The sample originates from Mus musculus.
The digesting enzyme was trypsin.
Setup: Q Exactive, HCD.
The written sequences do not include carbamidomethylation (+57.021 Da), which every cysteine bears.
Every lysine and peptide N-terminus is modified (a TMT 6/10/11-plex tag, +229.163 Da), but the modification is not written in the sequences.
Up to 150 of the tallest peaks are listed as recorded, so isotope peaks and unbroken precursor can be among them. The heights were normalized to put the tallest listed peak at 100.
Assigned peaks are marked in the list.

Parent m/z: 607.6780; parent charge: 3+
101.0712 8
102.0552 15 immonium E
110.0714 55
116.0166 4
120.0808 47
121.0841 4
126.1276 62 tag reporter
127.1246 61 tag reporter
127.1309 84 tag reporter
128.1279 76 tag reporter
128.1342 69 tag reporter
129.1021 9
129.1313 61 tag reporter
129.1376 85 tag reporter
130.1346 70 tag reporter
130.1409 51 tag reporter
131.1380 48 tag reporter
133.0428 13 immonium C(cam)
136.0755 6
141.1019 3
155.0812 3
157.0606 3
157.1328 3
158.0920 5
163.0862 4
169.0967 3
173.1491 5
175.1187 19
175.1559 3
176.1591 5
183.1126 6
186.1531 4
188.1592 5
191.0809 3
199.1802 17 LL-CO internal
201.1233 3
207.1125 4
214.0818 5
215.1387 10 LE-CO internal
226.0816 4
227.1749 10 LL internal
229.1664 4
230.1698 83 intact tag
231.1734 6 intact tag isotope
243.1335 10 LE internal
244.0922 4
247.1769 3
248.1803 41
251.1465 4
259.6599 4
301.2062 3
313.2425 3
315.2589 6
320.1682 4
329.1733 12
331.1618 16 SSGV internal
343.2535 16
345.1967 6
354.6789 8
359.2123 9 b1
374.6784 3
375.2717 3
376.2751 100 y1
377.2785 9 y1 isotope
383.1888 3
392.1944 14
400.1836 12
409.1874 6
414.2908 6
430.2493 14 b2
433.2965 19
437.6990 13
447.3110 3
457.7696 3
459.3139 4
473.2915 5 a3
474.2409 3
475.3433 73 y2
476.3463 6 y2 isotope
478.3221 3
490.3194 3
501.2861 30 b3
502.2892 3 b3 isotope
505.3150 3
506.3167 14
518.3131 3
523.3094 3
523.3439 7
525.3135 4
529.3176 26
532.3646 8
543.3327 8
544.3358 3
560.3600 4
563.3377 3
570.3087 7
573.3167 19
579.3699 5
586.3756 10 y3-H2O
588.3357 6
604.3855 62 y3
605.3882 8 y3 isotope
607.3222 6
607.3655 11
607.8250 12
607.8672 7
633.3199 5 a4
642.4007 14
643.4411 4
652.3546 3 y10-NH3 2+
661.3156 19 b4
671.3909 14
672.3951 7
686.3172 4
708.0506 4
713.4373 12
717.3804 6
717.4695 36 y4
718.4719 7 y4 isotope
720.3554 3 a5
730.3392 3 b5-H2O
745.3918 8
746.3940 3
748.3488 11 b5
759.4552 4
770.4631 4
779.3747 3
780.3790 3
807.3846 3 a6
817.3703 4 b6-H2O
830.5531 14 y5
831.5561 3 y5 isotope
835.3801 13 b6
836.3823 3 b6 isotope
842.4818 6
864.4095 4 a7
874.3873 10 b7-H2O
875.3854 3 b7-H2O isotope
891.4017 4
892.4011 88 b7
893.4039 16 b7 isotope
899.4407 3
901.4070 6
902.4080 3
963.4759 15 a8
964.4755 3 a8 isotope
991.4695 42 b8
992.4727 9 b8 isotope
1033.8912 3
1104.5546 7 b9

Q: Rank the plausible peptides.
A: {"EAACSSGVLLEVK": 0.99}

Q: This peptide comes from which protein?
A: Follistatin (Fst, P47931), residues 299 to 311.

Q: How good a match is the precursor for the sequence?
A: Expected m/z 607.6779; deviation +0.1 ppm.

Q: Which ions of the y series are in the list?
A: y1, y2, y3, y4 and y5.

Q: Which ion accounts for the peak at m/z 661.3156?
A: The peak at m/z 661.3156 is assigned to b4, which represents the first 4 residues (EAAC), charge 1+.